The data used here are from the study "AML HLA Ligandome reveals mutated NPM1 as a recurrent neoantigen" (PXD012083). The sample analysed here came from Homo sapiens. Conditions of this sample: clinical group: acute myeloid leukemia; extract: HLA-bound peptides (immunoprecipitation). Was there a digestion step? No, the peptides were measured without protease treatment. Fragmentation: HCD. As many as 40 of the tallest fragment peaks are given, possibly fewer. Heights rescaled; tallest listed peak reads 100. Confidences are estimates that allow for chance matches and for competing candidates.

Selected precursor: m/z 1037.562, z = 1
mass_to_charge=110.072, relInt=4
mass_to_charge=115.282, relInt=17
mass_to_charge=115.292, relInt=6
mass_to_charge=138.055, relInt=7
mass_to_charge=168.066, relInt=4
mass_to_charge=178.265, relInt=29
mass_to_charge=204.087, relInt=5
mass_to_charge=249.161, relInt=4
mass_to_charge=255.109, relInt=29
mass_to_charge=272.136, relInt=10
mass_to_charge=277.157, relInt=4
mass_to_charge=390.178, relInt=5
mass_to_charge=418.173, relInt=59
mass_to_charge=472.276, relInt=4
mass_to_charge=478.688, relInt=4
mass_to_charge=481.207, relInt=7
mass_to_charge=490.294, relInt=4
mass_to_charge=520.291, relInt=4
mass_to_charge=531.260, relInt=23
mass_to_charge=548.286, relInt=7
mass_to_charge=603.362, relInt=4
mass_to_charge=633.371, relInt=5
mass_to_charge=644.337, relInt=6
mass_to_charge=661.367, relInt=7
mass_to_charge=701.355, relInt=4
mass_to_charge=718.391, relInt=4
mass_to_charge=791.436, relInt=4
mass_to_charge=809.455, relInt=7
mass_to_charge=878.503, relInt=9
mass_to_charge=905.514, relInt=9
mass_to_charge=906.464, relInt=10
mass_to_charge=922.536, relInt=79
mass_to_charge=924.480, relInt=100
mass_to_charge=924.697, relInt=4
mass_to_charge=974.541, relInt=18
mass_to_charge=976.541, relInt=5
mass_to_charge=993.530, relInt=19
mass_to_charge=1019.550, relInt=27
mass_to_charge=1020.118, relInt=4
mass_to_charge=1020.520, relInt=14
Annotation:
490.294  y5
603.362  y6 +L
922.536  y8 +RY
272.136  b2 +DR
548.286  b4 +YL
661.367  b5 +L
718.391  b6 +G
906.464  b8 +TS
472.276  y5-H2O
905.514  y8-NH3
531.260  b4-NH3
644.337  b5-NH3
701.355  b6-NH3
520.291  a4
633.371  a5
1019.550  prec-H2O
1020.520  prec-NH3
Suggested sequence: DRYLLGTSL
How sure: secure, 99%
Other candidates: none close
Mods: none | Chemical formula: C46H76N12O15 | Calculated monoisotopic mass: 1036.5553 Da | Intensity explained: 38% | Source protein: Argininosuccinate synthase (ASS1, P00966) | Stretches of unproven order: T7-S8